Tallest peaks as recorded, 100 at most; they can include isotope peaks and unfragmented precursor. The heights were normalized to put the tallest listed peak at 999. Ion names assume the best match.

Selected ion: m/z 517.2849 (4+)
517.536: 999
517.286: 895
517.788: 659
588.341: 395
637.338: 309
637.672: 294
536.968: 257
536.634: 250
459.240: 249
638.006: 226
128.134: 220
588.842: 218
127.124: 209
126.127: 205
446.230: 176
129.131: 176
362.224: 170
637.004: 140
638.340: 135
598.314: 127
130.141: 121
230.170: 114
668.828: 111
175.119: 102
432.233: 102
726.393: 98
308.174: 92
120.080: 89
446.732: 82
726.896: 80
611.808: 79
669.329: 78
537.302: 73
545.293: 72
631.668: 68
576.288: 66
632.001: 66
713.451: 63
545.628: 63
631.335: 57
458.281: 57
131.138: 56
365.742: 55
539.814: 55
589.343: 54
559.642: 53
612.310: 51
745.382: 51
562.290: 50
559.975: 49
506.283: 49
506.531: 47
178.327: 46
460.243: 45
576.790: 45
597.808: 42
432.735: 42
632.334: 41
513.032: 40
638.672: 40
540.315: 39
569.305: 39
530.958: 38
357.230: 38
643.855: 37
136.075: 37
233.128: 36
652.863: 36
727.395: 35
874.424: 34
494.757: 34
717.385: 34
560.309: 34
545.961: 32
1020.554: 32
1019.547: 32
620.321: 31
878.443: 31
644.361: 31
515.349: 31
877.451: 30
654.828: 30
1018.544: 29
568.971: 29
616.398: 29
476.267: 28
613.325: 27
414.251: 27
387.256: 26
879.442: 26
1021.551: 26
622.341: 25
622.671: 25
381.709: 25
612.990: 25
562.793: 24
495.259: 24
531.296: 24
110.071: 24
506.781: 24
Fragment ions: 120.080 (immonium F), 126.127 (reporter), 127.124 (reporter), 128.134 (reporter), 129.131 (reporter), 130.141 (reporter), 131.138 (reporter), 136.075 (immonium Y), 175.119 (y1), 230.170 (cleaved tag), 308.174 (b4 2+), 357.230 (y4-NH3 2+), 365.742 (y4 2+), 381.709 (b5 2+), 414.251 (y5-NH3 2+), 446.230 (b6 2+), 446.732 (b6 2+ M+1), 458.281 (y6 2+), 459.240 (b3), 460.243 (b3 M+1), 494.757 (b7 2+), 495.259 (b7 2+ M+1), 513.032 (parent-NH3 4+), 515.349 (y2-NH3), 517.286 (parent 4+), 517.536 (parent 4+ M+1), 517.788 (parent 4+ M+2), 536.634 (y11 3+), 536.968 (y11 3+ M+1), 537.302 (y11 3+ M+2), 539.814 (y7 2+), 540.315 (y7 2+ M+1), 576.288 (b8 2+), 576.790 (b8 2+ M+1), 588.341 (y8 2+), 588.842 (y8 2+ M+1), 589.343 (y8 2+ M+2), 598.314 (b4-NH3), 611.808 (b9 2+), 612.310 (b9 2+ M+1), 616.398 (y3-NH3), 631.335 (b13 3+), 631.668 (b13 3+ M+1), 632.001 (b13 3+ M+2), 632.334 (b13 3+ M+3), 643.855 (y9-H2O 2+), 644.361 (y9-H2O 2+ M+1), 652.863 (y9 2+), 668.828 (b10 2+), 669.329 (b10 2+ M+1), 713.451 (y4-NH3), 717.385 (y10-H2O 2+), 726.393 (y10 2+), 726.896 (y10 2+ M+1), 727.395 (y10 2+ M+2), 745.382 (b5-NH3), 874.424 (b6-NH3)
First choice: (tmt)-GGN(deam)RFEPYANPTK(tmt)R
Chance of being right: 99%
PTMs: a TMT 6/10/11-plex tag on the N-terminus, deamidation on N3 and a TMT 6/10/11-plex tag on K13; Mass error: -0.3 ppm; Cleavages seen: 9 of 13; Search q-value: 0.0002; From protein: Heterogeneous nuclear ribonucleoprotein M (HNRNPM, P52272); Residues: 57-70; Organism: Homo sapiens; Order not fixed by the main ion series: G1-N3, P11-K13

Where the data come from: Source species: Homo sapiens. Sample conditions: material: cultured cells. Proteolysis: trypsin. Measured on Orbitrap Fusion Lumos (HCD).